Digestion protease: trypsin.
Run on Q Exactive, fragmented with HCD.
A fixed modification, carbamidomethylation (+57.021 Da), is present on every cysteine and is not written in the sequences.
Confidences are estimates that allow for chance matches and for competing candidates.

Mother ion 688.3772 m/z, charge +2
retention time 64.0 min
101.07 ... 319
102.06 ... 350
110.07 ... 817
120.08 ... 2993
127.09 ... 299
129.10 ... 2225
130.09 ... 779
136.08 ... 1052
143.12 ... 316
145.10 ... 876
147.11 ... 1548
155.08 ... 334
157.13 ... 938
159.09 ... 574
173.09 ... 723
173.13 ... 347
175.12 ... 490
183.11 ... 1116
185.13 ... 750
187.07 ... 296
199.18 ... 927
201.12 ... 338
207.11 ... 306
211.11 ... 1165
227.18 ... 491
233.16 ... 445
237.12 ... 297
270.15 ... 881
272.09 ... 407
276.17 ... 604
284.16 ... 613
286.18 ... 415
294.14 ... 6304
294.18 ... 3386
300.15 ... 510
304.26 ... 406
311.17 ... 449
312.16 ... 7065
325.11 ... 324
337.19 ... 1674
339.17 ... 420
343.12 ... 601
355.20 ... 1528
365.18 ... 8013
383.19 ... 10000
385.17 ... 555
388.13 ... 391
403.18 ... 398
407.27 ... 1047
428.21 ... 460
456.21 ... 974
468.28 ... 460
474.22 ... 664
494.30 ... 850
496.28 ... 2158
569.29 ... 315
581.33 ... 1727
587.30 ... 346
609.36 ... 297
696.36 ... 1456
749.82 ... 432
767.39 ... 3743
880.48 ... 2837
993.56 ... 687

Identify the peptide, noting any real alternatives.
(pyro)-QVTALLADSSLFK - 99%

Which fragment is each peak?
101.07 → Imm-Q
120.08 → Imm-F
129.10 → y1-H2O
130.09 → y1-NH3
145.10 → TA-CO internal
147.11 → y1
155.08 → TA-H2O internal
157.13 → AL-CO internal
173.09 → TA internal
173.13 → VT-CO internal
183.11 → a2
185.13 → AL internal
187.07 → AD internal
199.18 → LL-CO internal
201.12 → VT internal
211.11 → b2
227.18 → LL internal
276.17 → y2-H2O
284.16 → a3
286.18 → TAL internal
294.14 → b3-H2O
294.18 → y2
300.15 → LAD internal
312.16 → b3
355.20 → a4
365.18 → b4-H2O
383.19 → b4
403.18 → DSSL internal
407.27 → y3
468.28 → a5
494.30 → y4
496.28 → b5
581.33 → y5
609.36 → b6
696.36 → y6
767.39 → y7
880.48 → y8
993.56 → y9

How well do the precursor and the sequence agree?
The theoretical m/z is 688.3770, which gives an error of +0.3 ppm.

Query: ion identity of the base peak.
m/z 383.19 is assigned as b4, that is, the first 4 residues (QVTA), charge 1+.

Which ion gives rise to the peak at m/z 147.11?
Ion y1 is the peak at m/z 147.11: the last residue (K), charge 1+.

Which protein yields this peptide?
alanine transaminase (A0A1I8GBC8), residues 75 to 87 (other genes whose proteins hold it: 3).